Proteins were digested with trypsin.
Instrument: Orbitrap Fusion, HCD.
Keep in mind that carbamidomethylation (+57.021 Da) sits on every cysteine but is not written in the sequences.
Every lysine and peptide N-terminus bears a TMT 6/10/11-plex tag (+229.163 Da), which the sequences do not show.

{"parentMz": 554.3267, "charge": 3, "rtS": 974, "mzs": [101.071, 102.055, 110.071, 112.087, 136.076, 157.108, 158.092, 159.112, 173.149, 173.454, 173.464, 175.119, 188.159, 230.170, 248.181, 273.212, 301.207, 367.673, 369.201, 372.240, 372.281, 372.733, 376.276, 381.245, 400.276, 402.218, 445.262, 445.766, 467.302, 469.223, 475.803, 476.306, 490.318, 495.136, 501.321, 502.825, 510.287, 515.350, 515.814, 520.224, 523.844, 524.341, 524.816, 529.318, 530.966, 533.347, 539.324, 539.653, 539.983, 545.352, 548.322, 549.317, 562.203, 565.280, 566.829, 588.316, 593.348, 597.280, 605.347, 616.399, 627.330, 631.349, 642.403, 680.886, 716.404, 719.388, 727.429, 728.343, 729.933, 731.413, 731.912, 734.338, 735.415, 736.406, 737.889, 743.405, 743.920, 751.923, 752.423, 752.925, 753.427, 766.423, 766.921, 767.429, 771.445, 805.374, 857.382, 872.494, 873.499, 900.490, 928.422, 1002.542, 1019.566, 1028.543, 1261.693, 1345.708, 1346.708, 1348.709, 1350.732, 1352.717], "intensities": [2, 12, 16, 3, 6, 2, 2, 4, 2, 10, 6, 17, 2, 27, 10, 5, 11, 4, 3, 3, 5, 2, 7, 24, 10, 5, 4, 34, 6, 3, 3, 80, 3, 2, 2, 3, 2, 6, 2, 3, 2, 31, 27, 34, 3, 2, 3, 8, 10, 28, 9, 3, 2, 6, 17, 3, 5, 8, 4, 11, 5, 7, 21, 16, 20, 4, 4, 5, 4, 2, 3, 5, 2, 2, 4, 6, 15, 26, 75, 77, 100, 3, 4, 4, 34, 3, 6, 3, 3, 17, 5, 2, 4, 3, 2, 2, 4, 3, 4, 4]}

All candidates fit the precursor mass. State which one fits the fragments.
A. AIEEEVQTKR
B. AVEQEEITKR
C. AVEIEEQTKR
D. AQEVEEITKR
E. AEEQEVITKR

C, namely AVEIEEQTKR. A count of matched b and y ions gives 7 for A, 10 for B, 16 for C, 5 for D and 5 for E.

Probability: 0.99
Fragment ions: 753.427: b5-H2O; 771.445: b5; 445.766: y5^2; 529.318: b3; 230.170: cleaved tag; 381.245: y4^2; 642.403: b4; 175.119: y1; 566.829: y7^2; 900.490: b6; 680.886: y9^2; 102.055: immonium E; 301.207: b1; 616.399: y3-NH3; 400.276: b2; 548.322: p-H2O^3; 631.349: y8^2; 515.350: y2-NH3; 372.281: a2; 273.212: a1; 1019.566: y6; 873.499: y5-NH3; 872.494: a6; 112.087: immonium R-NH3; 372.240: y4-H2O^2; 1028.543: b7; 372.733: y4-NH3^2; 501.321: a3; 1002.542: y6-NH3; 158.092: y1-NH3; 510.287: y6^2; 1261.693: y8; 157.108: y1-H2O; 735.415: b9-NH3^2; 101.071: immonium Q